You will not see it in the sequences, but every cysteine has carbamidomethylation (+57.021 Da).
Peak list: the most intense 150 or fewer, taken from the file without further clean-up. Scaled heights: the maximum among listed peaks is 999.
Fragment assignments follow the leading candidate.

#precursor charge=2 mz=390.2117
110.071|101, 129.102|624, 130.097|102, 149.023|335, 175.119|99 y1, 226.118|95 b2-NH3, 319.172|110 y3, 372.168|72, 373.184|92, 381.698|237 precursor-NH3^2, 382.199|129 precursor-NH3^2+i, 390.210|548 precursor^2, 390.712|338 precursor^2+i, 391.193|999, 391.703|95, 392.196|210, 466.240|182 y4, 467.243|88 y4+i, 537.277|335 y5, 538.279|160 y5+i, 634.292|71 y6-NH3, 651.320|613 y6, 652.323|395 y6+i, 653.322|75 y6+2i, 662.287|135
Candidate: KNAFSGR
P(correct): 0.99
Modified residues: none | Elemental formula: C33H54N12O10 | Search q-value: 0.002 | Precursor neutral mass: 778.409 Da | Order taken from the database: S5-G6

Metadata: Sample details: material: biological traces on historical clothing; extract: SDS-PAGE single band, trypsin digest. Digest: trypsin. Instrument used: Orbitrap Astral.